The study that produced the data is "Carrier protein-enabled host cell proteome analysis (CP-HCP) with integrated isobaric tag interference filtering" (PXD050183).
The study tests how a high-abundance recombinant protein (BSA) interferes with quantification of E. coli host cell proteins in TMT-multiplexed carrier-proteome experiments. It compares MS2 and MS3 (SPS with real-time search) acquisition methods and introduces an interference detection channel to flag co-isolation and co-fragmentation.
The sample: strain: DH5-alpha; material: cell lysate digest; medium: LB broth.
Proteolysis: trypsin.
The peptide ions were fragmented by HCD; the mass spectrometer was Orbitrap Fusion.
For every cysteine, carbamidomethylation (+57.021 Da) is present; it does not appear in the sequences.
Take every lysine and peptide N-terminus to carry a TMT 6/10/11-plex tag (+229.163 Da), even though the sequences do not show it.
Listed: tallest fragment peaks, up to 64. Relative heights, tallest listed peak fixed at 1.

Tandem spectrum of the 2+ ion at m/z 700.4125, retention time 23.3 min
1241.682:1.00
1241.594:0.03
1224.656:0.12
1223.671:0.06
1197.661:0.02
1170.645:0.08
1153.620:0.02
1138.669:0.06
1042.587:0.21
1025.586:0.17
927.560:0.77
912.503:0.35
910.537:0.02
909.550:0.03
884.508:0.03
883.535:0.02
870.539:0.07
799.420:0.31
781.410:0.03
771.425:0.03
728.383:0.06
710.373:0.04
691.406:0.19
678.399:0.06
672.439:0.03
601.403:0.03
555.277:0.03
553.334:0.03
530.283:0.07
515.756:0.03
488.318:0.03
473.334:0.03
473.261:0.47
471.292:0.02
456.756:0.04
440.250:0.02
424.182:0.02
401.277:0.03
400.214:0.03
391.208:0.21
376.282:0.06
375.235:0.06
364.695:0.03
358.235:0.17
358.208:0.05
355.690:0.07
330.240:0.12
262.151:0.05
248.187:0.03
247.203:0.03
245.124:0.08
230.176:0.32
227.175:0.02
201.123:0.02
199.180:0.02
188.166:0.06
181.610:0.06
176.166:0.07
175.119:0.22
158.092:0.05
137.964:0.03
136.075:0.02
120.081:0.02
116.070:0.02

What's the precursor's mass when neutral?
Mass (neutral) 1398.810 Da, computed as (m/z − 1.00728) × 2.

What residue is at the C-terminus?
Arginine (R).

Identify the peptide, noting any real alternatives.
QDGPTALILSR
Confidence in the match: firm
Runners-up: -

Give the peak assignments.
y(1)	175.119
y(2)	262.151
y(3)	375.235
y(4)	488.318
y(5)	601.403
y(6)	672.439
y(8)	870.539
y(9)	927.560
y(10)	1042.587
b(5)	728.383
b(6)	799.420
b(7)	912.503
b(8)	1025.586
b(9)	1138.669
y(1)-NH3	158.092
y(2)-NH3	245.124
y(3)-NH3	358.208
y(4)-NH3	471.292
y(9)-H2O	909.550
y(9)-NH3	910.537
b(5)-H2O	710.373
b(6)-H2O	781.410
a(7)	884.508
p-H2O++	691.406
int LI-CO	199.180
int LS	201.123
int LI	227.175

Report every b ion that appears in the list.
b5, b6, b7, b8 and b9.

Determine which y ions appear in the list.
y1, y2, y3, y4, y5, y6, y8, y9 and y10.

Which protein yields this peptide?
Transketolase 1 (tktA, P27302), residues 510 to 520.

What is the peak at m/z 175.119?
m/z 175.119 is labelled y(1), which refers to the last residue (R), charge 1+.